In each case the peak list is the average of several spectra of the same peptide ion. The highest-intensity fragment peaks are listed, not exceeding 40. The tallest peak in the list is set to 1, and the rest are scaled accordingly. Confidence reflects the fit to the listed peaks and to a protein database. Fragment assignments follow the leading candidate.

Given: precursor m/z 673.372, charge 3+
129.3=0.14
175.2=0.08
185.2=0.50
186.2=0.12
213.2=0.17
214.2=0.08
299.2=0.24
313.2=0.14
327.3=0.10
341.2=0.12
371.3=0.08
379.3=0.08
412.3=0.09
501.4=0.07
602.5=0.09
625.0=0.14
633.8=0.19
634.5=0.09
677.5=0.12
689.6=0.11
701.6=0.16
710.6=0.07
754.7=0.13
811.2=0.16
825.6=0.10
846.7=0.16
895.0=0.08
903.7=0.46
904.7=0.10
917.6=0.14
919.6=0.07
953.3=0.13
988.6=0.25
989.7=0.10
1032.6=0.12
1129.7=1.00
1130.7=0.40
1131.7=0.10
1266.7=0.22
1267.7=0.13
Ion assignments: 1129.7 [y10], 185.2 [a2], 903.7 [y16(2+)], 1130.7 [y10 13C], 299.2 [a3], 1266.7 [y11], 633.8 [y11(2+)], 213.2 [b2], 811.2 [y14(2+)], 846.7 [y15(2+)], 701.6 [y6], 917.6 [y8], 625.0 [y11-18(2+)], 754.7 [y13(2+)], 1267.7 [y11 13C], 953.3 [y17(2+)], 1032.6 [y9], 327.3 [b3], 602.5 [y5], 175.2 [y1], 501.4 [y4]
Possible identities:
1. IVNALLQHPDTDVTVLNR [99%]
Modified residues: none; Formula: C88H148N26O28; Intensity explained: 70%; Bonds covered: 13 of 17

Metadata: The sample comes from Zea mays. The fragmentation method was HCD. Fragments were measured at unit resolution, so match them within 0.5 m/z.